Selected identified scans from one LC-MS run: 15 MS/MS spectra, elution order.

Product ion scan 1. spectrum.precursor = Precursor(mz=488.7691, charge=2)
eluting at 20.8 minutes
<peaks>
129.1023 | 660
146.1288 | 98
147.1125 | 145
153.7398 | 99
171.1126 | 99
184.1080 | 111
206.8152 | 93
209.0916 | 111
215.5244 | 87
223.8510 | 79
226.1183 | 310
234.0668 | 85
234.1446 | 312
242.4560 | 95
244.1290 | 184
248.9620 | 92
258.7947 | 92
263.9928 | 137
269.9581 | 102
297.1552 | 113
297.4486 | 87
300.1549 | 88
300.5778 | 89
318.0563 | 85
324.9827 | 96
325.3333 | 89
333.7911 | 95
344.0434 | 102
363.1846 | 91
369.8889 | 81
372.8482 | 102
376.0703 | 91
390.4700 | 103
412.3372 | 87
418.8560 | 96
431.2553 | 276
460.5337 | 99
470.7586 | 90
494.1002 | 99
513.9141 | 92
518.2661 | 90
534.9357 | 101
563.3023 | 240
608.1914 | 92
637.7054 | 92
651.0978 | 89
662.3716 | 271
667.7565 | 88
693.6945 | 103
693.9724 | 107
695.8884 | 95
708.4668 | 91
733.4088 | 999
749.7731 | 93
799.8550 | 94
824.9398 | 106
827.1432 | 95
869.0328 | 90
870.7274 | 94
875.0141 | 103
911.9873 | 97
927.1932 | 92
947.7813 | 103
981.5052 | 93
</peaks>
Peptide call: DKAVESLSK
Match confidence: 99%
Modifications: none
Molecular formula: C41H73N11O16
Error: -0.0 ppm
Backbone bonds with an ion: 6 of 8
Ions assigned: y(1)-H2O+ (129.1023), y(1)+ (147.1125), b(2)-H2O+ (226.1183), y(2)+ (234.1446), b(2)+ (244.1290), b(3)-H2O+ (297.1552), int. AVE (300.1549), y(8)++ (431.2553), y(5)+ (563.3023), y(6)+ (662.3716), y(7)+ (733.4088)

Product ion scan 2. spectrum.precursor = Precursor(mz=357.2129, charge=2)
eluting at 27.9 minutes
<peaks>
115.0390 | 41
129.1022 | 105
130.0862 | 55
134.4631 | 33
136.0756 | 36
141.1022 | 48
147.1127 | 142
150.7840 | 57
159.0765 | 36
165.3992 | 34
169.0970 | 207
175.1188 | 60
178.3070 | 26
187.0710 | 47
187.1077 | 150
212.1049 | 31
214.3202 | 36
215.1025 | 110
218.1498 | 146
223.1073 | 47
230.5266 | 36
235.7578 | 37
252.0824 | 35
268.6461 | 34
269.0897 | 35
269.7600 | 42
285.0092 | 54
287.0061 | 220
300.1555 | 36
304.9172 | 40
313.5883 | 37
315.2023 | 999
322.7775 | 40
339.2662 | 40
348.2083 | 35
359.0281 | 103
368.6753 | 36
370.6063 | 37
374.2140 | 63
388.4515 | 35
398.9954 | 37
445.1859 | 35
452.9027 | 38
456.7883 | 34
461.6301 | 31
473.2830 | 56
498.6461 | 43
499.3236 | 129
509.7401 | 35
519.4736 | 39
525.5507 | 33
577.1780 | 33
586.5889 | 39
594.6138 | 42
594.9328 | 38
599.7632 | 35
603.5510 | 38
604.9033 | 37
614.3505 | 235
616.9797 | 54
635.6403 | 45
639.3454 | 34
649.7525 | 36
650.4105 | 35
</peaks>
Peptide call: VDAIPAK
Match confidence: 99%
Modifications: none
Molecular formula: C32H56N8O10
Error: -1.0 ppm
Backbone bonds with an ion: 5 of 6
Ions assigned: y(1)-H2O+ (129.1022), y(1)-NH3+ (130.0862), int. PA-CO (141.1022), y(1)+ (147.1127), int. DA-CO (159.0765), int. PA (169.0970), int. DA (187.0710), a(2)+ (187.1077), b(2)+ (215.1025), y(2)+ (218.1498), int. DAI (300.1555), y(3)+ (315.2023), precursor-H2O++ (348.2083), y(5)+ (499.3236), y(6)+ (614.3505)

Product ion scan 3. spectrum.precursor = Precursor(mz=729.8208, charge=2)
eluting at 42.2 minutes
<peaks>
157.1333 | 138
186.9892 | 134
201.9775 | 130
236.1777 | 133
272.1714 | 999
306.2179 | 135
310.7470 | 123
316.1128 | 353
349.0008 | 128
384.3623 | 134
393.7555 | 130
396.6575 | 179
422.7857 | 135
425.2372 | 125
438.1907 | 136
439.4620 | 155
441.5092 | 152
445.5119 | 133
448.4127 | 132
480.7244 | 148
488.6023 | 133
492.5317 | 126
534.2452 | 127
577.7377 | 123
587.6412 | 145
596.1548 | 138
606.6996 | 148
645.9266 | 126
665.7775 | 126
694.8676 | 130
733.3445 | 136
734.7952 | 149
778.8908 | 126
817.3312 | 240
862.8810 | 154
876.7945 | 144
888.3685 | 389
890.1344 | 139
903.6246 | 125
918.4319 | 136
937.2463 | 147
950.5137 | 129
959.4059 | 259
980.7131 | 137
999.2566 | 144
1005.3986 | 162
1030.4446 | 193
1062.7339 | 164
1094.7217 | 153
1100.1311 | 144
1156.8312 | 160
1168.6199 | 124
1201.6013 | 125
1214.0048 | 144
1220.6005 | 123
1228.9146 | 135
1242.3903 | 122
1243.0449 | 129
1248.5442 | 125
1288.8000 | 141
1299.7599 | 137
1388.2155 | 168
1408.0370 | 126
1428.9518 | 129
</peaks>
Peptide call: ALDEAAADAEDDPR
Match confidence: 90%
Modifications: none
Molecular formula: C58H91N17O27
Error: +0.0 ppm
Backbone bonds with an ion: 5 of 13
Ions assigned: a(2)+ (157.1333), y(2)+ (272.1714), int. DEA (316.1128), y(7)+ (817.3312), y(8)+ (888.3685), y(9)+ (959.4059), y(10)+ (1030.4446)

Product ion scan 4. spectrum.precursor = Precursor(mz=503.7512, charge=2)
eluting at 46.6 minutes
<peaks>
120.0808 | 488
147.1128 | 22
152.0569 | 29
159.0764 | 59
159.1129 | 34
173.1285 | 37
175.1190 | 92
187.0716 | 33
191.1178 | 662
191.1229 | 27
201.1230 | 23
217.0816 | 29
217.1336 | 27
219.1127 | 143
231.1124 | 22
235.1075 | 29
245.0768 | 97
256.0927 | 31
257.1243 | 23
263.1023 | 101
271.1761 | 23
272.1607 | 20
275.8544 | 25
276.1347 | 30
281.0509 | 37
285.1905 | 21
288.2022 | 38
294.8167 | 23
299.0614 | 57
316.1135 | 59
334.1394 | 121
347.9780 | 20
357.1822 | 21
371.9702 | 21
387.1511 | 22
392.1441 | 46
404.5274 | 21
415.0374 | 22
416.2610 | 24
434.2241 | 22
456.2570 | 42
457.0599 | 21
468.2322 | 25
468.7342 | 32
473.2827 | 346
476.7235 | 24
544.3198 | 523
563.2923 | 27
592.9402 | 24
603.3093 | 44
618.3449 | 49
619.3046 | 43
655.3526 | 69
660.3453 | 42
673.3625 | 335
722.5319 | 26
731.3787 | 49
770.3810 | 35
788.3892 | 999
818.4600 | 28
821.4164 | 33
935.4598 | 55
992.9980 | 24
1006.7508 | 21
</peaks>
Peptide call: AFDEAGQLR
Match confidence: 99%
Modifications: none
Molecular formula: C43H67N13O15
Error: -0.1 ppm
Backbone bonds with an ion: 8 of 8
Ions assigned: F immonium (120.0808), y(1)+ (175.1190), a(2)+ (191.1178), int. DE-CO (217.0816), b(2)+ (219.1127), int. FD-CO (235.1075), int. DE (245.0768), int. AGQ (257.1243), int. FD (263.1023), y(2)-NH3+ (271.1761), y(2)+ (288.2022), int. DEA (316.1135), b(3)+ (334.1394), int. FDE (392.1441), y(3)+ (416.2610), y(4)-NH3+ (456.2570), y(8)++ (468.2322), y(4)+ (473.2827), y(5)+ (544.3198), y(6)-H2O+ (655.3526), y(6)+ (673.3625), y(7)-H2O+ (770.3810), y(7)+ (788.3892), y(8)+ (935.4598)

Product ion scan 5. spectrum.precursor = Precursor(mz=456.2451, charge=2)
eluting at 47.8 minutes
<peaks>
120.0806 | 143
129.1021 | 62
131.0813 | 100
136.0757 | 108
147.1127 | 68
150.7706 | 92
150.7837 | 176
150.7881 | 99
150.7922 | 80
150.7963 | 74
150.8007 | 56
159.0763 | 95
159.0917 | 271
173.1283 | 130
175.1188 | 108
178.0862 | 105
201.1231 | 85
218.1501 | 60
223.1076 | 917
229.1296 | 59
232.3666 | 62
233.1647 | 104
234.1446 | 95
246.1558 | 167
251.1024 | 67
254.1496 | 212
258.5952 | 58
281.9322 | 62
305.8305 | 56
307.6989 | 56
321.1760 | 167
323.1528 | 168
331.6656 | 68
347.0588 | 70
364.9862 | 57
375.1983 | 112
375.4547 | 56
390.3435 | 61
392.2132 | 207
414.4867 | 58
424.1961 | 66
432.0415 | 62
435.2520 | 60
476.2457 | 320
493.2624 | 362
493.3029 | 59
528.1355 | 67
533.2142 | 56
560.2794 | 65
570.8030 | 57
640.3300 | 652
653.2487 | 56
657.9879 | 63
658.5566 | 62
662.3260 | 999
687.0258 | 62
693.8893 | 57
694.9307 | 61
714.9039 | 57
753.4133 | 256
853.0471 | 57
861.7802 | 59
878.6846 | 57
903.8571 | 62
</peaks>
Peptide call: ASLFTASSK
Match confidence: 99%
Modifications: none
Molecular formula: C40H66N10O14
Error: -0.4 ppm
Backbone bonds with an ion: 7 of 8
Ions assigned: F immonium (120.0806), y(1)-H2O+ (129.1021), a(2)+ (131.0813), y(1)+ (147.1127), b(2)+ (159.0763), y(2)+ (234.1446), b(3)-H2O+ (254.1496), y(3)+ (321.1760), y(4)+ (392.2132), y(5)+ (493.2624), y(6)+ (640.3300), y(7)+ (753.4133)

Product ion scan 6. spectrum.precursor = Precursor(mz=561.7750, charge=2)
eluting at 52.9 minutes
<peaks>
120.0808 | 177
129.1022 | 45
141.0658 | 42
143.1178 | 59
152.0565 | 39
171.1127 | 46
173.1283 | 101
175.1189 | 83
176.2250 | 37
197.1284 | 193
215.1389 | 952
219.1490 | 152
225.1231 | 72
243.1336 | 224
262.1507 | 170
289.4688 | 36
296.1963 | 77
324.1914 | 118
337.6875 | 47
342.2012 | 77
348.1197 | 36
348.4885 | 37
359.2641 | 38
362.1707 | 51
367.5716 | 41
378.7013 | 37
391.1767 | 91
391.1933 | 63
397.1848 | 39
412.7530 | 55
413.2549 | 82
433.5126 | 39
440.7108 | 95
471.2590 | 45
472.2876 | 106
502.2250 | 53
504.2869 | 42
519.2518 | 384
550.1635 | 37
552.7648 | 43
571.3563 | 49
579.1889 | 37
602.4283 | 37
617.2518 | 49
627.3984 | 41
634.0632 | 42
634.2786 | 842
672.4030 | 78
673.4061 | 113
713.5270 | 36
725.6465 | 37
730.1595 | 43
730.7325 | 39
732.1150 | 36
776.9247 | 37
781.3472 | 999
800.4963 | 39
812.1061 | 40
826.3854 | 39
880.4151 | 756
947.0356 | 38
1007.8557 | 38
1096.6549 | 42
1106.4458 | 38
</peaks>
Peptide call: EIVFDQESR
Match confidence: 99%
Modifications: none
Molecular formula: C48H75N13O18
Error: +0.1 ppm
Backbone bonds with an ion: 7 of 8
Ions assigned: F immonium (120.0808), y(1)+ (175.1189), a(2)+ (215.1389), b(2)-H2O+ (225.1231), b(2)+ (243.1336), y(2)+ (262.1507), b(3)-H2O+ (324.1914), b(3)+ (342.2012), int. VFD (362.1707), y(6)++ (391.1767), y(3)+ (391.1933), y(7)++ (440.7108), b(4)-H2O+ (471.2590), y(4)-NH3+ (502.2250), y(4)+ (519.2518), precursor-H2O++ (552.7648), y(5)-NH3+ (617.2518), y(5)+ (634.2786), y(6)+ (781.3472), y(7)+ (880.4151)

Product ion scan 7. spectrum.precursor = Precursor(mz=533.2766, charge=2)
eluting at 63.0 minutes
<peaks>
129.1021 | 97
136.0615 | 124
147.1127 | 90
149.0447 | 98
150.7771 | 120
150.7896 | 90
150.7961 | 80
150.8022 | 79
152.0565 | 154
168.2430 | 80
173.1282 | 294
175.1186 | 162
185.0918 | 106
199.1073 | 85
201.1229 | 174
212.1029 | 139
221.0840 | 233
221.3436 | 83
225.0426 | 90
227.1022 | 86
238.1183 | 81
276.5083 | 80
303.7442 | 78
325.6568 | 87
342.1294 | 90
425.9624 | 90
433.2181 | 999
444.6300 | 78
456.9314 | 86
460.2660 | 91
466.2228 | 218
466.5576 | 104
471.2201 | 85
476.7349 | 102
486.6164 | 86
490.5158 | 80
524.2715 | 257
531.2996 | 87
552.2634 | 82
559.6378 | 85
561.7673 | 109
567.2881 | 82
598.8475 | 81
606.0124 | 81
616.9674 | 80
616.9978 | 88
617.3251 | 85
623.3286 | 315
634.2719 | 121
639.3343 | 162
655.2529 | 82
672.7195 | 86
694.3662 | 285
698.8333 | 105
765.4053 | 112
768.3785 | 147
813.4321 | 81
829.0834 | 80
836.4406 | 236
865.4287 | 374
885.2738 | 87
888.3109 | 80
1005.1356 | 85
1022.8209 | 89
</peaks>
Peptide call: QTAAAYVWR
Match confidence: 99%
Modifications: none
Molecular formula: C49H72N14O13
Error: -1.6 ppm
Backbone bonds with an ion: 6 of 8
Ions assigned: y(1)+ (175.1186), b(2)-H2O+ (212.1029), y(3)+ (460.2660), precursor-H2O++ (524.2715), y(4)+ (623.3286), y(5)+ (694.3662), y(6)+ (765.4053), y(7)+ (836.4406)

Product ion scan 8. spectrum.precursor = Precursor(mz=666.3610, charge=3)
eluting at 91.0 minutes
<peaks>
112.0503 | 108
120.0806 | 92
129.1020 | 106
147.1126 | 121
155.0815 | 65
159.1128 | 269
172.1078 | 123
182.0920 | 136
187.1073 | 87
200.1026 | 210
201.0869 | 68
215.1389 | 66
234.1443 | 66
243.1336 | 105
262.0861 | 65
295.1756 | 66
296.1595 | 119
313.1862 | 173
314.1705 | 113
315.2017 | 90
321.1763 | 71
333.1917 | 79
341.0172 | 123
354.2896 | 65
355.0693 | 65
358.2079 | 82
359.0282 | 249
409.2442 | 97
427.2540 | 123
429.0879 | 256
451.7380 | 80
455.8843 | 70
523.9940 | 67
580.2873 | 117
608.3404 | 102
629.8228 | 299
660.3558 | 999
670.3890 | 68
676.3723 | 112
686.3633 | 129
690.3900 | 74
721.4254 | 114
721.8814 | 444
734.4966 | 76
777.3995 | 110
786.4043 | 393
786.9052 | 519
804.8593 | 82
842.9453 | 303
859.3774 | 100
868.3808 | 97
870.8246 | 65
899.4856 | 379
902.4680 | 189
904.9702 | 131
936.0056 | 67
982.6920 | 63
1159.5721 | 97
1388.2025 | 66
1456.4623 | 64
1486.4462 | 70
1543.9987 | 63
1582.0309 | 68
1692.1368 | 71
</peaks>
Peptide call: QALLEALVQEPDRNVSSK
Match confidence: 99%
Modifications: none
Molecular formula: C85H145N25O30
Error: +1.1 ppm
Backbone bonds with an ion: 12 of 17
Ions assigned: y(1)-H2O+ (129.1020), y(1)+ (147.1126), int. VS-CO (159.1128), a(2)+ (172.1078), b(2)-H2O+ (182.0920), int. VS (187.1073), b(2)+ (200.1026), int. EA (201.0869), int. LE-CO (215.1389), y(2)+ (234.1443), int. LE (243.1336), b(3)-H2O+ (295.1756), b(3)-NH3+ (296.1595), b(3)+ (313.1862), int. LEA (314.1705), y(3)+ (321.1763), b(4)-NH3+ (409.2442), int. ALLE (427.2540), y(8)++ (451.7380), y(10)++ (580.2873), b(6)-H2O+ (608.3404), y(11)++ (629.8228), precursor-H2O+++ (660.3558), y(12)++ (686.3633), y(6)+ (690.3900), b(7)-H2O+ (721.4254), y(13)++ (721.8814), y(14)-H2O++ (777.3995), y(14)++ (786.4043), y(14)++ iso1 (786.9052), y(15)++ (842.9453), y(16)++ (899.4856), y(8)+ (902.4680), y(10)+ (1159.5721)

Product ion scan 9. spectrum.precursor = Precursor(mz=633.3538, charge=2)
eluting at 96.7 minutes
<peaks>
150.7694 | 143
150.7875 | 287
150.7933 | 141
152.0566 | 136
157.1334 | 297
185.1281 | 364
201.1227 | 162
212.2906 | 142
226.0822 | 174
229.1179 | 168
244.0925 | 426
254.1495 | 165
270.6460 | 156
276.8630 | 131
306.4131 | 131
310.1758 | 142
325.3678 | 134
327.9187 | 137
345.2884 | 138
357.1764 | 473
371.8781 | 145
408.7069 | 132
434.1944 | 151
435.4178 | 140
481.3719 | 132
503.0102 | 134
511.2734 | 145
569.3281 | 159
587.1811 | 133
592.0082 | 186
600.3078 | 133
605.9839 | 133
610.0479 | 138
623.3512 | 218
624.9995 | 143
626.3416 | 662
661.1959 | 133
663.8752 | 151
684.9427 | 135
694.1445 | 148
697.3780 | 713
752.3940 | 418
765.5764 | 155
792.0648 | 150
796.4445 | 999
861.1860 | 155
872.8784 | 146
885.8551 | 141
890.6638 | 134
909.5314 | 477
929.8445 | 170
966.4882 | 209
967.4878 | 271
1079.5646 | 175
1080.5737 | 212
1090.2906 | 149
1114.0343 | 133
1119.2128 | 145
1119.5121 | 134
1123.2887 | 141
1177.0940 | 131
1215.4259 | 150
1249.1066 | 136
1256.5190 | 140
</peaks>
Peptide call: GDALIVAPWPAR
Match confidence: 90%
Modifications: none
Molecular formula: C59H92N16O15
Error: +0.2 ppm
Backbone bonds with an ion: 5 of 11
Ions assigned: b(3)-H2O+ (226.0822), b(3)+ (244.0925), b(4)+ (357.1764), y(4)-H2O+ (511.2734), b(6)+ (569.3281), y(5)+ (626.3416), y(6)+ (697.3780), y(7)+ (796.4445), y(8)+ (909.5314)

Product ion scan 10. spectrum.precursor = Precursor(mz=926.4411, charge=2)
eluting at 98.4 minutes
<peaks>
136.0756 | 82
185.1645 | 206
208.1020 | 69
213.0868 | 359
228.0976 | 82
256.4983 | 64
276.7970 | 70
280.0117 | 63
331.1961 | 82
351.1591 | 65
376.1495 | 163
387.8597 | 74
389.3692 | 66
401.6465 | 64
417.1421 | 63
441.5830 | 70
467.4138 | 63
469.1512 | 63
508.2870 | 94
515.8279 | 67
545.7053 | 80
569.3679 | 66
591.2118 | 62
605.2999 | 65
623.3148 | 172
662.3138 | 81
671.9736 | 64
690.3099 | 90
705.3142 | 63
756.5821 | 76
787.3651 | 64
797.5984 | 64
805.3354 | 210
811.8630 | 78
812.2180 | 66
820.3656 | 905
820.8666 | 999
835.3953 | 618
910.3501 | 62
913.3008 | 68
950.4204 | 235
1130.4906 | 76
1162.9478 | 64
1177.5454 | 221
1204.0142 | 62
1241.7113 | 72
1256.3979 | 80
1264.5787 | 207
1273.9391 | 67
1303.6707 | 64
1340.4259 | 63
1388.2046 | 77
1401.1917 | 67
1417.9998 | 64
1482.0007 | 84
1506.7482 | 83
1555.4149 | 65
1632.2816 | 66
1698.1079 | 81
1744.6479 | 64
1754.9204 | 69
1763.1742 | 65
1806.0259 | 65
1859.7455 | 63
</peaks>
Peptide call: LVPDYSGGIDPDDVFSR
Match confidence: 90%
Modifications: none
Molecular formula: C82H122N20O29
Error: -0.5 ppm
Backbone bonds with an ion: 7 of 16
Ions assigned: Y immonium (136.0756), a(2)+ (185.1645), int. PDY (376.1495), y(4)+ (508.2870), y(5)-H2O+ (605.2999), y(5)+ (623.3148), y(13)-H2O++ (705.3142), y(15)++ (820.3656), y(15)++ iso1 (820.8666), y(7)+ (835.3953), y(8)+ (950.4204), y(11)+ (1177.5454), y(12)+ (1264.5787)

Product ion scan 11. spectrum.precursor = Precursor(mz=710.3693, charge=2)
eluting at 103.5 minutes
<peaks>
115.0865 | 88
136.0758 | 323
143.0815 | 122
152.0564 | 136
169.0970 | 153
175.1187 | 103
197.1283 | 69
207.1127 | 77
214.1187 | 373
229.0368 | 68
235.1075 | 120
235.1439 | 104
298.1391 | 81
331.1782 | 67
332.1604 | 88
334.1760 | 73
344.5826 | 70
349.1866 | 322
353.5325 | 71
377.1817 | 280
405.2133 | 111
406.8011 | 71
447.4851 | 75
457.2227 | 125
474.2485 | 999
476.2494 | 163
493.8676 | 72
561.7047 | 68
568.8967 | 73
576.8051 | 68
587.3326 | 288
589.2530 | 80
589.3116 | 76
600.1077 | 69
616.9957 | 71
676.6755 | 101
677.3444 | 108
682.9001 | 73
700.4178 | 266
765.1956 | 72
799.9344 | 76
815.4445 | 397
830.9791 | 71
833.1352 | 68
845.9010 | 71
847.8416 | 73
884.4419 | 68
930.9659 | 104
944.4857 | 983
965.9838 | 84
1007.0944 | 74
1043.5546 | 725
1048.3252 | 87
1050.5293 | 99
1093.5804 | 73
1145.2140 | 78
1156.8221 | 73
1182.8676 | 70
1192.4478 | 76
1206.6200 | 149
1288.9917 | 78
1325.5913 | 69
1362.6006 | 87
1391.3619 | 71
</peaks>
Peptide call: AAAYVEDLIPAMR
Match confidence: 99%
Modifications: none
Molecular formula: C63H102N16O19S
Error: +0.9 ppm
Backbone bonds with an ion: 9 of 12
Ions assigned: a(2)+ (115.0865), Y immonium (136.0758), b(2)+ (143.0815), int. PA (169.0970), y(1)+ (175.1187), int. AY-CO (207.1127), b(3)+ (214.1187), int. AY (235.1075), int. AYV (334.1760), a(4)+ (349.1866), b(4)+ (377.1817), int. AAYV (405.2133), y(4)-NH3+ (457.2227), y(4)+ (474.2485), b(5)+ (476.2494), y(5)+ (587.3326), y(6)+ (700.4178), y(7)+ (815.4445), y(8)+ (944.4857), y(10)+ (1206.6200)

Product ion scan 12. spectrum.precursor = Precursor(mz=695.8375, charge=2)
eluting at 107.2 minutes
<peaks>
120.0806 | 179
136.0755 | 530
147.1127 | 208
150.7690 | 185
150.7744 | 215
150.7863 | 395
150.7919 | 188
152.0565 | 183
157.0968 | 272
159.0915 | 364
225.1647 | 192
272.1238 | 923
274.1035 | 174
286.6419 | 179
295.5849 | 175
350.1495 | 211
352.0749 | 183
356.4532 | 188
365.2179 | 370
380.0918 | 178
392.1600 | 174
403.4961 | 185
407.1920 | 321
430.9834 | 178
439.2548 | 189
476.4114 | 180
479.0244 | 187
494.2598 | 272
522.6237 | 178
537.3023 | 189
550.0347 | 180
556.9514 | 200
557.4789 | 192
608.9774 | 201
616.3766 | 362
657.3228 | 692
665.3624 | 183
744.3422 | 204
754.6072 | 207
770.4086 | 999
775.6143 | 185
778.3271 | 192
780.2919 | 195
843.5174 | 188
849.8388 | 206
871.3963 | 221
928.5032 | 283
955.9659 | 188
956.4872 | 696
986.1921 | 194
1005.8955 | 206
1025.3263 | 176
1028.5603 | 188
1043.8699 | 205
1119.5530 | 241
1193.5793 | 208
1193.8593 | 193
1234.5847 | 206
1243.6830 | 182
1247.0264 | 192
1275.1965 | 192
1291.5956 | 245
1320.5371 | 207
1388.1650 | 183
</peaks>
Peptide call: VGDYWIYEFAK
Match confidence: 99%
Modifications: none
Molecular formula: C69H91N13O18
Error: -0.0 ppm
Backbone bonds with an ion: 9 of 10
Ions assigned: F immonium (120.0806), Y immonium (136.0755), y(1)+ (147.1127), b(2)+ (157.0968), W immonium (159.0915), b(3)+ (272.1238), y(3)+ (365.2179), y(4)+ (494.2598), y(5)+ (657.3228), y(6)+ (770.4086), y(7)+ (956.4872), y(8)+ (1119.5530), y(9)+ (1234.5847), y(10)+ (1291.5956)

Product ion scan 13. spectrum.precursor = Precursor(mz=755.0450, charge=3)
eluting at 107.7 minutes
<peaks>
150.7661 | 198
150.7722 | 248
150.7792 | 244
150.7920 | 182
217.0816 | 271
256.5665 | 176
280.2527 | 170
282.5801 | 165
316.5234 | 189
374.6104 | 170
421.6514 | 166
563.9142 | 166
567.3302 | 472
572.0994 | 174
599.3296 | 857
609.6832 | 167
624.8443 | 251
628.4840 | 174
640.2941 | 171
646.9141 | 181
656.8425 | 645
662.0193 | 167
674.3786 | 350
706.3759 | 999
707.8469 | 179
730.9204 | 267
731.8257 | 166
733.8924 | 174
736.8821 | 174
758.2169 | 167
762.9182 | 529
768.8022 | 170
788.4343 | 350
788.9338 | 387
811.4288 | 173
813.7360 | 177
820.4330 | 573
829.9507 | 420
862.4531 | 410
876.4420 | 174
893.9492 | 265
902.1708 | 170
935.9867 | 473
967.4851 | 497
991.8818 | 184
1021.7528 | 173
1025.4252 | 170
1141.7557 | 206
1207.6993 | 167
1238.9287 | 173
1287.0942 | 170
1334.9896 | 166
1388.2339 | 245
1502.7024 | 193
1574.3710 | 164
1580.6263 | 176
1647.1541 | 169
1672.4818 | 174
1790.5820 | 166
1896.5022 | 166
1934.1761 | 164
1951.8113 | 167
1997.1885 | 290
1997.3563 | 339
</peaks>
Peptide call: TDLFM[Oxidation]DLVDGGAM[Oxidation]PLRPGVAR
Match confidence: 90%
Modifications: oxidation on M5 and oxidation on M13
Molecular formula: C97H159N27O31S2
Error: -0.2 ppm
Backbone bonds with an ion: 8 of 20
Ions assigned: b(2)+ (217.0816), y(12)-CH4SO++ (567.3302), y(12)++ (599.3296), y(13)-CH4SO++ (624.8443), y(13)++ (656.8425), y(14)-CH4SO++ (674.3786), y(14)++ (706.3759), y(15)-CH4SO++ (730.9204), y(15)++ (762.9182), y(16)-CH4SO++ (788.4343), y(16)-CH4SO++ iso1 (788.9338), y(16)-H2O++ (811.4288), y(16)++ (820.4330), y(17)++ (893.9492), y(18)++ (967.4851)

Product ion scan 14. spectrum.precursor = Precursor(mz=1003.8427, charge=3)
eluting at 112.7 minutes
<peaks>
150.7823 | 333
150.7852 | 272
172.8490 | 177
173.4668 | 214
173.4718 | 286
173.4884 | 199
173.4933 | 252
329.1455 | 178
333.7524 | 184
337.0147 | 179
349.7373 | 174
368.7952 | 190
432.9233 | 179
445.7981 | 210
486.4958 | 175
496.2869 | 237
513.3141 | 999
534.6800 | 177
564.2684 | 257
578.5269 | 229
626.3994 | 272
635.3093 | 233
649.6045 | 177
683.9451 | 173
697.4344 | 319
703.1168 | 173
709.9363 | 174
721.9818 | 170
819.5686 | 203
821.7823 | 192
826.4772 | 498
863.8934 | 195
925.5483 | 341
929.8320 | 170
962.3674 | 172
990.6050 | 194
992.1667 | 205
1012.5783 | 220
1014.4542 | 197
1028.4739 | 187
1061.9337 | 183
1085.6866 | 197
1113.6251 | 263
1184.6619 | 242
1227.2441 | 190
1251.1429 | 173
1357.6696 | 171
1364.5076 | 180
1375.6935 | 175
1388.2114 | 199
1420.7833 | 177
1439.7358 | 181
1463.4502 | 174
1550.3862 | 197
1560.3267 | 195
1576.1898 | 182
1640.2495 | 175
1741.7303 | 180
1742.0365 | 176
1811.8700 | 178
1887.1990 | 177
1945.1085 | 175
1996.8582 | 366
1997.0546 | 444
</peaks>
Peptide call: AASGAAGEAAGEALAAADVDGVATSVEALPAVAR
Match confidence: 90%
Modifications: none
Molecular formula: C126H209N37O48
Error: +0.4 ppm
Backbone bonds with an ion: 9 of 33
Ions assigned: int. AAGE (329.1455), y(5)-NH3+ (496.2869), y(5)+ (513.3141), y(6)+ (626.3994), y(7)+ (697.4344), y(8)+ (826.4772), y(9)+ (925.5483), y(10)+ (1012.5783), b(13)+ (1014.4542), y(11)+ (1113.6251), y(12)+ (1184.6619)

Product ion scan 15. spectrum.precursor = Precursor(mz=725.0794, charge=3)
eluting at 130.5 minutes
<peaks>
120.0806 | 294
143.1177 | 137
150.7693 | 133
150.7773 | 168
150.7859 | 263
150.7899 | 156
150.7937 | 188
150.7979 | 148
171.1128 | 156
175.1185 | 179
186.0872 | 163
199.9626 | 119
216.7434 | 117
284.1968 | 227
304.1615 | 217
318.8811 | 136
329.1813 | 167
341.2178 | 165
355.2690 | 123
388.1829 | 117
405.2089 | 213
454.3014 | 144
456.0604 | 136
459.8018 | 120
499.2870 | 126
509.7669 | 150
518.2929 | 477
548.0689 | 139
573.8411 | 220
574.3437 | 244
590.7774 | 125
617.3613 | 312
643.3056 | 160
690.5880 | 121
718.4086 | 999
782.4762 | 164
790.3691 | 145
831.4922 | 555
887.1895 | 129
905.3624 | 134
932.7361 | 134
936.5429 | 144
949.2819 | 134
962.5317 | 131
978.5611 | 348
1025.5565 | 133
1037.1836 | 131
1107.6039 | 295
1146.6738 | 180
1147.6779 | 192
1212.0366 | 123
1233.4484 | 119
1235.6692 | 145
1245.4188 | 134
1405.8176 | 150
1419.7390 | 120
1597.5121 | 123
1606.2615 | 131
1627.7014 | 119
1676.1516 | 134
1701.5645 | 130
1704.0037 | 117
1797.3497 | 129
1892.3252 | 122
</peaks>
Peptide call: VAIVGITGAVGQEFLTVLTER
Match confidence: 99%
Modifications: none
Molecular formula: C98H165N25O30
Error: +0.4 ppm
Backbone bonds with an ion: 13 of 20
Ions assigned: F immonium (120.0806), a(2)+ (143.1177), b(2)+ (171.1128), y(1)+ (175.1185), int. GQ (186.0872), b(3)+ (284.1968), y(2)+ (304.1615), int. GITG (329.1813), int. AIVG (341.2178), y(3)-NH3+ (388.1829), y(3)+ (405.2089), y(4)+ (518.2929), y(5)+ (617.3613), y(6)+ (718.4086), b(9)+ (782.4762), y(7)+ (831.4922), y(8)+ (978.5611), y(9)+ (1107.6039), y(10)+ (1235.6692)

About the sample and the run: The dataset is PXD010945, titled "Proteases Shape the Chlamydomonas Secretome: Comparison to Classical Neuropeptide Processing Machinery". The material is from Chlamydomonas reinhardtii. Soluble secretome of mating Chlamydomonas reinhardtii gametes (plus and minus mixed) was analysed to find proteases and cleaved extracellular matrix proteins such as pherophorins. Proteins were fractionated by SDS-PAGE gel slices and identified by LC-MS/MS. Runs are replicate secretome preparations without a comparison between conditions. Sample details: material: soluble secretome of mating gametes; extract: SDS-PAGE gel slice, tryptic digest. Protein digestion was performed with trypsin. Acquisition instrument: Orbitrap Fusion.